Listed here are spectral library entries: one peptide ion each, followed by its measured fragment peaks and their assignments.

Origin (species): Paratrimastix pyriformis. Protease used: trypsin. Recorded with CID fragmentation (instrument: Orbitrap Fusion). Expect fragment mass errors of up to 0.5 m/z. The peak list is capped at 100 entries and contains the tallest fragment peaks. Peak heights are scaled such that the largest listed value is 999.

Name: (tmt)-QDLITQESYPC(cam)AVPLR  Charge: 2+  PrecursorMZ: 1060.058
- 1966.0,163
- 1965.1,108
- 1964.2,97
- 1963.1,110
- 1962.2,185
- 1763.9,84
- 1762.8,212
- 1761.8,118 = y15
- 1744.9,54 = y15-NH3
- 1736.8,51
- 1735.9,272
- 1734.9,58 = b13
- 1649.0,92
- 1647.9,512
- 1646.9,113 = y14
- 1637.1,48
- 1545.0,57
- 1534.8,308
- 1533.8,197 = y13
- 1438.4,43
- 1423.1,83
- 1421.8,999
- 1420.7,368 = y12
- 1320.8,179
- 1319.7,134 = y11
- 1308.7,336
- 1307.7,214 = b9
- 1303.8,89 = y11-NH3 isotope
- 1302.7,104 = y11-NH3
- 1294.6,46
- 1291.8,66
- 1290.8,157
- 1289.8,162
- 1280.6,91
- 1279.6,110 = a9
- 1267.9,48
- 1262.2,54
- 1246.3,42
- 1212.1,56
- 1193.5,58
- 1192.6,155
- 1191.6,126 = y10
- 1145.7,110 = b8 isotope
- 1144.7,154 = b8
- 1127.8,84
- 1126.6,53 = b8-H2O
- 1052.7,107
- 1051.8,570
- 1050.9,50
- 1045.3,58
- 1043.0,173
- 1040.5,49
- 1039.4,109 = b7-H2O
- 1038.4,93
- 1037.0,76
- 1033.3,81
- 1029.6,72 = a7
- 1025.7,48
- 1015.5,95
- 1011.1,49
- 977.4,103
- 976.5,139
- 975.5,172 = y8
- 966.3,47
- 963.0,68
- 960.3,46
- 930.5,62
- 929.6,108 = b6 isotope
- 928.5,197 = b6
- 916.2,59
- 912.2,86
- 911.4,42 = b6-NH3
- 910.7,43
- 902.2,80
- 900.6,100 = a6
- 884.9,61
- 847.2,62
- 813.3,292 = y7 isotope
- 812.3,566 = y7
- 801.4,99 = b5 isotope
- 800.4,178 = b5
- 782.5,66 = b5-H2O
- 757.2,66
- 756.2,56
- 700.4,130 = b4 isotope
- 699.4,513 = b4
- 671.4,73 = a4
- 649.4,49
- 587.5,124 = b3 isotope
- 586.4,539 = b3
- 558.2,55 = a3
- 556.3,58
- 555.3,80 = y5
- 484.7,50
- 474.3,200 = b2 isotope
- 473.2,879 = b2
- 385.1,197 = y3
- 368.1,49
- 359.1,55
- 358.3,135 = b1
ID confidence: 99%

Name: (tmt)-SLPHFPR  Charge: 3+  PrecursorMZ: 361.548
- 664.3,71 = b4
- 653.2,19
- 557.2,25 = y4 isotope
- 556.2,270 = y4
- 528.3,17 = b3 isotope
- 527.2,290 = b3
- 509.2,27 = b3-H2O
- 497.2,42
- 483.2,24
- 475.3,10
- 464.1,70
- 454.8,16
- 431.3,82 = b2 isotope
- 430.3,860 = b2
- 429.3,21
- 420.1,105 = y3 isotope
- 419.2,999 = y3
- 418.5,11
- 412.2,22 = b2-H2O
- 406.3,153 = b5²⁺
- 402.2,56
- 401.2,25 = y3-H2O
- 400.3,12
- 392.3,68
- 383.3,31
- 355.6,67
- 347.5,12
- 346.4,10
- 341.8,22
- 333.5,56
- 332.7,869 = b4²⁺
- 327.2,183 = y5²⁺
- 319.5,12
- 318.7,429
- 317.2,38 = b1
- 310.8,62
- 278.6,46 = y4²⁺
- 273.2,22
- 272.3,506 = y2
- 264.2,80
- 255.2,14
- 254.2,17
- 248.4,41
- 235.1,31
- 210.2,14
- 207.3,18
- 175.1,88 = y1
- 158.3,16
- 120.0,27 = F immonium
- 110.0,133 = H immonium
ID confidence: 99%

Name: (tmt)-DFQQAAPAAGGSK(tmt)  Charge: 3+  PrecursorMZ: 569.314
- 983.5,130
- 982.5,138
- 981.6,40
- 980.5,148
- 979.5,54
- 965.6,52
- 908.3,49
- 890.6,999
- 851.3,51
- 819.4,67 = b5
- 817.4,46 = y7 isotope
- 816.4,170 = y7
- 775.9,70
- 775.1,114
- 774.0,109
- 762.4,41
- 748.4,51 = b4
- 716.0,71
- 715.3,302
- 710.9,93
- 705.9,59
- 704.3,99
- 697.6,91
- 693.3,47
- 688.7,161
- 684.4,40
- 681.7,49
- 676.2,53
- 667.1,44
- 665.9,592 = b12²⁺
- 664.9,60
- 663.2,43
- 655.2,104
- 648.3,73 = y5
- 645.2,41
- 637.1,36
- 633.3,106
- 622.3,269 = b11²⁺
- 616.7,64
- 606.3,39
- 593.9,344 = b10²⁺
- 593.1,43
- 591.0,39
- 586.5,42
- 580.7,37
- 578.3,65 = y4 isotope
- 577.2,438 = y4
- 563.2,120 = prec-H2O³⁺
- 560.3,249
- 559.2,171
- 558.5,311
- 557.3,240
- 556.6,65
- 555.7,316
- 554.3,38
- 553.1,365
- 551.5,91
- 548.6,63
- 547.3,86
- 546.2,66
- 545.3,43
- 538.7,126
- 537.2,143
- 531.4,87
- 529.7,476 = b8²⁺
- 521.3,62 = y3 isotope
- 520.2,290 = y3
- 516.7,45
- 515.4,61
- 512.2,217
- 505.3,85
- 502.1,64
- 494.2,83 = b7²⁺
- 489.4,56
- 477.1,39
- 475.3,68
- 463.1,167 = y2
- 461.9,47
- 456.5,44
- 448.4,93
- 446.4,67
- 445.7,374 = b6²⁺
- 441.2,46
- 434.3,68
- 428.8,44
- 419.2,90
- 416.1,82
- 410.3,386 = b5²⁺
- 408.8,688 = y7²⁺
- 406.3,38
- 399.8,175 = y7-H2O²⁺
- 377.2,118 = y1 isotope
- 376.2,627 = y1
- 374.9,75
- 351.0,58
- 329.5,37
- 297.2,57
- 287.1,42
- 240.2,151
- 230.2,109
ID confidence: 99%

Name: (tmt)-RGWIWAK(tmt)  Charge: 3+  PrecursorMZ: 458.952
- 999.5,11
- 932.6,15
- 928.6,23 = b5
- 911.3,13
- 746.4,28 = y4
- 742.6,138 = b4
- 726.4,53 = b4-NH3 isotope
- 725.4,237 = b4-NH3
- 715.5,13
- 714.4,29
- 697.3,12
- 637.7,15
- 634.4,71 = y3 isotope
- 633.4,425 = y3
- 632.2,14
- 630.4,15 = b3 isotope
- 629.3,34 = b3
- 625.8,14
- 625.0,22
- 624.0,17
- 623.1,41
- 614.7,14
- 613.4,53 = b3-NH3 isotope
- 612.3,216 = b3-NH3
- 610.8,523
- 609.1,999
- 602.3,33
- 601.4,30
- 600.4,59
- 596.4,18
- 587.4,14
- 584.2,18
- 573.3,97
- 509.4,227
- 500.3,147 = b6²⁺
- 486.5,57
- 473.4,13
- 465.4,13
- 464.7,62 = b5²⁺
- 453.3,25
- 452.7,31
- 450.8,166
- 449.9,30
- 448.2,120 = y2 isotope
- 447.3,661 = y2
- 446.3,33
- 444.3,24
- 442.9,124
- 437.4,15
- 433.9,23
- 429.5,21
- 426.4,23
- 420.9,13
- 414.7,12
- 413.8,15
- 413.2,38
- 395.0,12
- 386.4,29 = b1
- 377.2,43 = y1 isotope
- 376.3,360 = y1
- 375.2,14
- 371.8,179 = b4²⁺
- 371.1,19
- 369.2,13
- 359.1,16
- 357.8,442
- 357.1,14
- 349.4,45
- 344.2,19
- 336.7,16
- 326.7,16
- 317.2,43 = y3²⁺
- 315.9,21
- 315.1,118 = b3²⁺
- 309.4,20
- 308.7,182
- 306.7,53
- 301.4,82
- 300.3,13
- 294.4,18
- 292.9,82
- 285.7,15
- 272.3,12
- 267.4,19
- 266.7,20
- 258.1,14
- 248.1,13
- 241.2,14
- 231.1,13
- 230.2,135
- 222.2,59 = b2²⁺
- 213.2,12
- 208.4,38
- 193.7,21 = b1²⁺
- 187.1,24
- 170.1,36
- 160.1,15
- 159.0,154 = W immonium
- 141.9,13
- 132.1,18
ID confidence: 99%